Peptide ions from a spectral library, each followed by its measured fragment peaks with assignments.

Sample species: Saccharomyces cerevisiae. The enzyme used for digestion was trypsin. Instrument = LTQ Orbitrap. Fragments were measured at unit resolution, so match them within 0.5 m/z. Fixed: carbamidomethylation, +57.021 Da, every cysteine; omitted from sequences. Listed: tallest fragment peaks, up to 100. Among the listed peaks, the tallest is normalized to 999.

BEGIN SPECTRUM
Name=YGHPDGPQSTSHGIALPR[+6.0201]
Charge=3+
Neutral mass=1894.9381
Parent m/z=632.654
m/z	Rel. Int.	ion
235.31	11
255.33	15
272.37	21
340.26	39	b3-H2O
358.31	110	b3
359.32	25	b3 M+1
385.41	21	y7 2+
391.49	15
462.06	16
462.67	28	y4
514.02	52
547.76	28
552.83	15
553.75	182	y16-H2O 3+ or y16-NH3 3+
558.78	30
559.74	351	y16 3+
561.29	11
570.42	26	b5
571.37	11	b5 M+1
575.59	21	y5
579.10	14
597.62	16
614.30	11
615.39	50
616.80	11
618.04	12
618.85	12
619.69	17
620.70	14
621.32	92
623.30	13
623.93	21	b12-H2O 2+
624.60	11
655.23	17
661.48	17
662.15	23
664.01	163	y13 2+
664.70	125
704.19	11
718.19	35	b14 2+
721.50	35	y14 2+
722.27	31
730.47	12
731.27	11
752.00	14
752.78	13
753.77	21	b15 2+
761.00	38
761.72	51
767.84	15
768.82	35
769.64	37	y7
770.31	999	y15 2+
813.24	22
856.60	17
907.43	10
1044.68	11
1267.70	12
END SPECTRUM
Confidence: 0.99

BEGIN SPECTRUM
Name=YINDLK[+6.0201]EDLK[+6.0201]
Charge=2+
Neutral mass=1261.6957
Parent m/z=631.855
m/z	Rel. Int.	ion
248.28	29	y2-H2O
249.10	91	a2
263.12	36
266.30	299	y2
277.12	57	b2
349.35	13
381.28	24	y3
391.20	21	b3
429.80	13
458.29	10
462.20	14
476.33	15
482.54	12
485.36	56
490.90	12
492.43	30	y4-H2O
493.84	157	y8 2+
503.55	10
504.39	11
506.36	56	b4
510.32	66	y4
512.17	13
517.18	13
536.11	10
545.27	11
549.26	51
550.34	51
558.38	18
577.50	21
587.63	12
589.41	25
592.16	18
595.34	45
597.45	11
608.41	31
609.91	16
611.18	14
613.73	108
614.50	63
617.96	12
619.54	26	b5
620.26	16
622.16	37
623.21	177	p-H2O 2+
665.18	14
668.34	13
678.21	10
683.98	11
694.95	11
714.50	92
721.36	55
753.42	12
756.47	24
757.49	105	y6
758.67	14	y6 M+1
764.55	21
769.32	22
788.99	22
794.21	38
800.66	13
801.66	17
825.47	12
832.62	41
838.49	11
840.38	26
854.53	18
871.83	10
872.73	62	y7
881.80	11
882.54	56	b7
883.55	20	b7 M+1
962.39	17
963.58	16
968.05	23
968.76	16
969.72	39
980.69	37
985.77	73
986.67	309	y8
987.47	27
988.20	12
996.88	131
997.66	999	b8
998.78	106	b8 M+1
1000.72	72
1115.69	35
1116.72	104
1117.60	31
1134.71	14
END SPECTRUM
Confidence: 0.99

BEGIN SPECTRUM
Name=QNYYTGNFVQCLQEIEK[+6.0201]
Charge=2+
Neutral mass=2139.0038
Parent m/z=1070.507
m/z	Rel. Int.	ion
389.38	133
406.43	32
518.52	99	y8-H2O 2+
628.46	46
629.54	48
635.12	46
646.53	126
652.56	41
653.50	76
692.00	33
765.52	48	y6
779.37	44
786.51	69	y13 2+
789.33	41
806.51	86
807.39	63
811.60	37
824.47	70	b7-NH3
859.05	50
867.74	123	y14 2+
868.53	56
906.23	33
908.56	42
924.64	63
925.53	386	y7
926.64	68	y7 M+1
936.43	38
940.82	38
949.42	106	y15 2+
953.36	34
954.46	105
956.17	37
962.04	35
970.69	71
971.41	371	b8-NH3
972.42	101	b8-NH3 M+1
1004.34	49
1005.23	68
1011.18	63
1012.28	34
1016.60	48
1018.41	43
1021.03	53
1022.51	40
1024.44	129
1025.58	57
1026.37	80
1027.56	37
1030.86	44
1034.94	68
1035.72	52
1036.60	147	y8-NH3
1037.72	67	y8-NH3 M+1
1039.32	36
1043.76	120
1046.57	207
1047.81	94
1051.48	90
1052.30	302
1052.95	699
1053.64	999	y8
1054.56	181	y8 M+1
1055.75	36
1056.54	50
1061.45	268	p-H2O 2+
1062.25	34
1152.56	332	y9
1153.43	72	y9 M+1
1197.37	45	b10-H2O
1198.47	60	b10-NH3
1215.79	35
1299.71	245	y10
1300.92	49
1357.76	39
1358.54	38
1413.70	97	y11
1458.93	37
1470.60	323	y12
1471.57	97
1477.27	36
1554.75	32	y13-NH3
1570.81	44
1571.68	381	y13
1572.75	137	y13 M+1
1604.59	35
1605.62	36
1622.77	67
1733.63	70
1734.80	230	y14
1735.71	67	y14 M+1
1751.45	46
1846.95	48
1847.77	71
1848.68	49
1864.63	72
1865.79	50
1897.89	42	y15
1976.22	52
1977.01	40
1994.02	65	y16-H2O
END SPECTRUM
Confidence: 0.99